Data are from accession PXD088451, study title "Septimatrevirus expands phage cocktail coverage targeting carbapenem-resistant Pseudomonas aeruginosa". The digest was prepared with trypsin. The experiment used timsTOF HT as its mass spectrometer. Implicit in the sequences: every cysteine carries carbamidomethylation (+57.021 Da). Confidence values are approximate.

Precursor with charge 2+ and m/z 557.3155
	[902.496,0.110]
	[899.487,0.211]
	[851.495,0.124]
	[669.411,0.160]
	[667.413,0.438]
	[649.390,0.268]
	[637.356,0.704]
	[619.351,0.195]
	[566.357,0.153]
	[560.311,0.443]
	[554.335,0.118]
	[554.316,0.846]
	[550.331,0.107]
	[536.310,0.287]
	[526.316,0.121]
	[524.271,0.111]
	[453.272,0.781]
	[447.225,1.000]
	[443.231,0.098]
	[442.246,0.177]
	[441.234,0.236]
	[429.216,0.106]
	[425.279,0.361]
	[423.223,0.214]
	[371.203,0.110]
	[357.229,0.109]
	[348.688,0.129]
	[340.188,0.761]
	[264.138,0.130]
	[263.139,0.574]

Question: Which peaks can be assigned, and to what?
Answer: 263.139 is y2 | 447.225 is y4 | 560.311 is y5 | 899.487 is y8 | 441.234 is b4 | 554.316 is b5 | 667.413 is b6 | 851.495 is b8 | 429.216 is y4-H2O | 423.223 is b4-H2O | 536.310 is b5-H2O | 649.390 is b6-H2O | 340.188 is internal PEL | 453.272 is internal PELI | 637.356 is internal PELIPS

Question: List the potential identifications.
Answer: ITPELIPSPF, 99%

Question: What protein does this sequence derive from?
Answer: Tail fiber protein (A0A6M4B7C7, Pseudomonas phage), residues 25 to 34.

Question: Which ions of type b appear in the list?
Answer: b4, b5, b6 and b8.

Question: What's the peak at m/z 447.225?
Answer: m/z 447.225 = y4; the last 4 residues (PSPF), charge 1+.